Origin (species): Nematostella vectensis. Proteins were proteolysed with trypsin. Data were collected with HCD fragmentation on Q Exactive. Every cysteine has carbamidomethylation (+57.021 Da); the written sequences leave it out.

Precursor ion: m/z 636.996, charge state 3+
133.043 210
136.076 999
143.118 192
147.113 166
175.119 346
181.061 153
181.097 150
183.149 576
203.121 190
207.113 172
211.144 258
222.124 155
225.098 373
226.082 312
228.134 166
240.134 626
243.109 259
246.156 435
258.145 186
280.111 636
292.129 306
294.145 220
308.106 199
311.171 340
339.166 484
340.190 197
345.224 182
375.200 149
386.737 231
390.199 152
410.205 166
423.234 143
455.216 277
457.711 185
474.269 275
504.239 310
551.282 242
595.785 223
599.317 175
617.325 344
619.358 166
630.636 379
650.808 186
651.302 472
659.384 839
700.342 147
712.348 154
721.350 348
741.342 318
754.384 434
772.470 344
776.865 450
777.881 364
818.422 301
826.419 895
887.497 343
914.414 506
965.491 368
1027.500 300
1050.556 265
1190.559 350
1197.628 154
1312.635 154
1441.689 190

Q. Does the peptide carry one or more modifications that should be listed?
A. Modifications to report: none.

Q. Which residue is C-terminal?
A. The residue is arginine (R).

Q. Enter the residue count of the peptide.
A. Number of residues: 16.

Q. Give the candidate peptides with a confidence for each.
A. KEPIEDFYDIGKELGR
Assignment confidence: 0.99
Close rivals: none found

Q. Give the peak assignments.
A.
136.076	imm(Y)
175.119	y(1)
240.134	b(2)-H2O
258.145	b(2)
345.224	y(3)
386.737	y(7)++
455.216	int. PIED
474.269	y(4)
551.282	y(14)+++
599.317	y(10)++
659.384	y(6)
712.348	b(6)
721.350	y(12)++
772.470	y(7)
777.881	y(13)++
826.419	y(14)++
887.497	y(8)
1050.556	y(9)
1197.628	y(10)
1312.635	y(11)
1441.689	y(12)